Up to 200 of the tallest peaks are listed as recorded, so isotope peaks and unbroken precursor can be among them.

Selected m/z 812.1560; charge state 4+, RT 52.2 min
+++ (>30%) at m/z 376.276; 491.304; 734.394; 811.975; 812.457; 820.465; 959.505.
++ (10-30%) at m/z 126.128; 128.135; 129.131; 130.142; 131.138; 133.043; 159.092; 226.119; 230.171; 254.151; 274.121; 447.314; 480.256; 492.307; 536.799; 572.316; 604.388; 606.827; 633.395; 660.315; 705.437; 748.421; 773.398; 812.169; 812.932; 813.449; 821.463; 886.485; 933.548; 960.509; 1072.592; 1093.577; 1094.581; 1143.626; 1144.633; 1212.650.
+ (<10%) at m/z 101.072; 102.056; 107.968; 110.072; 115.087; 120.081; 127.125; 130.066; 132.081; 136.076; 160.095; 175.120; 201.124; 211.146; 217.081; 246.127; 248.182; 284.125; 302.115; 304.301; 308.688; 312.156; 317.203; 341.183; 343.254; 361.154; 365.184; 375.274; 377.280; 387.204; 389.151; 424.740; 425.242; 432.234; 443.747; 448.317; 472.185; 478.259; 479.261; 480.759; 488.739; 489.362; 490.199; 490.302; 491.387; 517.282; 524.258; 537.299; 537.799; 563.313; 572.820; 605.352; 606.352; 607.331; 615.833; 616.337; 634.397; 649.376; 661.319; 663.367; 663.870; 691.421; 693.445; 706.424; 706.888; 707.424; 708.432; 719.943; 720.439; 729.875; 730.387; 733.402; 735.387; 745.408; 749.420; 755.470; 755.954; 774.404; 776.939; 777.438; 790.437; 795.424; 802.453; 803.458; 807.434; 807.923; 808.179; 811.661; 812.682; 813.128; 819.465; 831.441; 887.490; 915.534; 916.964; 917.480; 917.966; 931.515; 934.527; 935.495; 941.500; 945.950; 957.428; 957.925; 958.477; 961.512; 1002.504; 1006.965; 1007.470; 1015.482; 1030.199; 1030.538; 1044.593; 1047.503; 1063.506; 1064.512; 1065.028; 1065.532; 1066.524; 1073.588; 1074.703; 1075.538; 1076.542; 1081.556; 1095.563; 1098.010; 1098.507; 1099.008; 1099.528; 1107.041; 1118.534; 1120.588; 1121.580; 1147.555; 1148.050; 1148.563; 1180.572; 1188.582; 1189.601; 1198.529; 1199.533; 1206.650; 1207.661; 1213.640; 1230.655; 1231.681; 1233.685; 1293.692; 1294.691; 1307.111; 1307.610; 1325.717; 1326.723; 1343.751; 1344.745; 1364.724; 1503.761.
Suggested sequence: (+229.16)-SN(+0.98)GGNLLC(+57.02)AVDESNDHVLSVWDWAK(+229.16)
Reliability: 95%
Mods: a TMT 6/10/11-plex tag on the N-terminus, deamidation on N2, carbamidomethylation on C8 and a TMT 6/10/11-plex tag on K25 | Error: +2.6 ppm | Share of listed intensity explained: 25% | Backbone bonds with an ion: 14 of 24 | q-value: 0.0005 | Organism: Rattus norvegicus | Stretches of unproven order: G3-N5, C8-A9, V10-H16, V20-W21
Labelled peaks:
immonium E	102.056
immonium H	110.072
tag reporter	126.128
tag reporter	127.125
tag reporter	128.135
tag reporter	129.131
tag reporter	130.142
tag reporter	131.138
immonium C(cam)	133.043
immonium W	159.092
immonium W iso1	160.095
tag ion	230.171
y3-NH3 2+	308.688
b1	317.203
y1	376.276
y1 iso1	377.280
int LLC(+57.02)	387.204
b2	432.234
y2	447.314
y2 iso1	448.317
y6 2+	517.282
y3	633.395
y3 iso1	634.397
b5	660.315
b5 iso1	661.319
a6	745.408
y4	748.421
y4 iso1	749.420
b6	773.398
b6 iso1	774.404
b7	886.485
b7 iso1	887.490
y5-NH3	917.480
b16 2+	957.428
b16 2+ iso1	957.925
b17 2+	1006.965
b17 2+ iso1	1007.470
b18 2+	1063.506
y16 2+	1065.028
y16 2+ iso1	1065.532
b19-H2O 2+	1098.010
b19-H2O 2+ iso1	1098.507
b19-H2O 2+ iso2	1099.008
b20-H2O 2+	1147.555
b20-H2O 2+ iso1	1148.050
y18 2+	1180.572
y8	1233.685
b22 2+	1307.111
b22 2+ iso1	1307.610

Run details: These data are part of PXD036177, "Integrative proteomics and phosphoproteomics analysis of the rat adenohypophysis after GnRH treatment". The analysed material came from Rattus norvegicus. Experimental condition: material: adenohypophysis; multiplexed conditions: negative control and GnRH (gonadorelin) treated. Peptides were produced with trypsin as the protease. Acquisition details: instrument Q Exactive HF, fragmentation HCD.